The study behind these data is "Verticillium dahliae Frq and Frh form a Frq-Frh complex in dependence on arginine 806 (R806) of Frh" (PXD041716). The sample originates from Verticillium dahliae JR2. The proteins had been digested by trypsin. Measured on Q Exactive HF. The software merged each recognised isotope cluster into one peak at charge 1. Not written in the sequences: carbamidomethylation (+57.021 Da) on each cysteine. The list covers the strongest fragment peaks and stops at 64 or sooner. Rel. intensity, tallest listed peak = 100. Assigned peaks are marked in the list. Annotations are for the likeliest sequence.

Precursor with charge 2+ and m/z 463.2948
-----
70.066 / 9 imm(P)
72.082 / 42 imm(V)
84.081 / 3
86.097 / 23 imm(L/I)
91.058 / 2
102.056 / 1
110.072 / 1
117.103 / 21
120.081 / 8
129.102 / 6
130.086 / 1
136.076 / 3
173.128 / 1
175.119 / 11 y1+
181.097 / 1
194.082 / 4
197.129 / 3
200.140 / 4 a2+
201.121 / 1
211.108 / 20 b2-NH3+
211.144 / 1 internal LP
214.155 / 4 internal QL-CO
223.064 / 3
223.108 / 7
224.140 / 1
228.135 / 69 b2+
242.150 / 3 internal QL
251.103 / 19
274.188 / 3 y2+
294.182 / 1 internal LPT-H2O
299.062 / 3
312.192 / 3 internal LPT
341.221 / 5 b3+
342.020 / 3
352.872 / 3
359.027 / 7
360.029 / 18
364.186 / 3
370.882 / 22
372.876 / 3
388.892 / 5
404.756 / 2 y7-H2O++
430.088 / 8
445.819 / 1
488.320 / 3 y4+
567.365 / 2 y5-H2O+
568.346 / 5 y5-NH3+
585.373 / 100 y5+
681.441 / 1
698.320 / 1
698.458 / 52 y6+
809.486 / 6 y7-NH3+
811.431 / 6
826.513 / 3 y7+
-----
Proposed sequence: VQLPTIVR (99%)
Formula: C42H76N12O11; Calculated monoisotopic mass: 924.5757 Da; Protein: glycerol kinase (BJF96_g3892, A0A2J8C735); Protein's organism: Verticillium dahliae; Precursor neutral mass: 924.575 Da; Stretches of unproven order: T5-I6